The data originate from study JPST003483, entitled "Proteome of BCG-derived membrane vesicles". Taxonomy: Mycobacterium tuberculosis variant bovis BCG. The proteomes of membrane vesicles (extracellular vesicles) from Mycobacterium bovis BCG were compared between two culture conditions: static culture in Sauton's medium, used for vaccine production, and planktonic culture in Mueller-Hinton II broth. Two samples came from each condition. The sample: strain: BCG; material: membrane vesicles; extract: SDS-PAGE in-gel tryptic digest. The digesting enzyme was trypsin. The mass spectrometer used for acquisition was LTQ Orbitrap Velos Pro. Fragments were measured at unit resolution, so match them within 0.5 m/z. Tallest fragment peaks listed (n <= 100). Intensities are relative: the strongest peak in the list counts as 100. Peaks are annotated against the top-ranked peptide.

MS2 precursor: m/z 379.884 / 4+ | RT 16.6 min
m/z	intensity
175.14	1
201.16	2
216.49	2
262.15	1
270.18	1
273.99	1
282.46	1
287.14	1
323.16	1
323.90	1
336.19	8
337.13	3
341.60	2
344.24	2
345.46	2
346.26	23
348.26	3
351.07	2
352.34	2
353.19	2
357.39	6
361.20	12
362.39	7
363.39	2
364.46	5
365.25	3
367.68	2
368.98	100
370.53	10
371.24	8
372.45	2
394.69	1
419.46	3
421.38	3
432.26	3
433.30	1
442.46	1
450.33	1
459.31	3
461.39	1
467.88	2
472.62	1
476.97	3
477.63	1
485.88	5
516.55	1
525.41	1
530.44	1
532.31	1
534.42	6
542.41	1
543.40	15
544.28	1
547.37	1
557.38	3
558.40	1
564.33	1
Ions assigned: -
Proposed peptide: unknown
Observed mass: 1515.507 Da